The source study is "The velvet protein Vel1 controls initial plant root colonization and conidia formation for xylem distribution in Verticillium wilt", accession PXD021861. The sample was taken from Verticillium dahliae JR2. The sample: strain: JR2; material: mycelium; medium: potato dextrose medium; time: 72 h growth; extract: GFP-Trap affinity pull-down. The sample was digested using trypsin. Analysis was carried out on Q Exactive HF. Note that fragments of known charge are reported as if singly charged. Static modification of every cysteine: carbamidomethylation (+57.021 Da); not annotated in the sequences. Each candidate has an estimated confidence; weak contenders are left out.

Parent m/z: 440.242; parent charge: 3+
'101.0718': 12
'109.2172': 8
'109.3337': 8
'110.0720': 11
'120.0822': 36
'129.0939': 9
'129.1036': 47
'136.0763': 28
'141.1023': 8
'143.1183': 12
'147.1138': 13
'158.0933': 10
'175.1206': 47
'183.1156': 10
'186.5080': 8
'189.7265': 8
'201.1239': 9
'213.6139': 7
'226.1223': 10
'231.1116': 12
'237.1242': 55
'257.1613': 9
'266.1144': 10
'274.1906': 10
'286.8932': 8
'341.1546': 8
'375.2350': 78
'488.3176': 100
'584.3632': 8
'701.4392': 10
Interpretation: TYQGPAGGVITVR
Assignment confidence: 0.90
Could also be: none
Modifications: none; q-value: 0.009; Observed mass: 1317.704 Da
Marked peaks:
'101.0718': 12 (immonium Q)
'109.2172': 8 (n/a)
'109.3337': 8 (n/a)
'110.0720': 11 (n/a)
'120.0822': 36 (n/a)
'129.0939': 9 (n/a)
'129.1036': 47 (n/a)
'136.0763': 28 (immonium Y)
'141.1023': 8 (n/a)
'143.1183': 12 (n/a)
'147.1138': 13 (n/a)
'158.0933': 10 (y1-NH3)
'175.1206': 47 (y1)
'183.1156': 10 (int(TV-H2O))
'186.5080': 8 (n/a)
'189.7265': 8 (n/a)
'201.1239': 9 (int(TV))
'213.6139': 7 (n/a)
'226.1223': 10 (int(GPA))
'231.1116': 12 (n/a)
'237.1242': 55 (a2)
'257.1613': 9 (y2-NH3)
'266.1144': 10 (n/a)
'274.1906': 10 (y2)
'286.8932': 8 (n/a)
'341.1546': 8 (n/a)
'375.2350': 78 (y3)
'488.3176': 100 (y4)
'584.3632': 8 (n/a)
'701.4392': 10 (y7)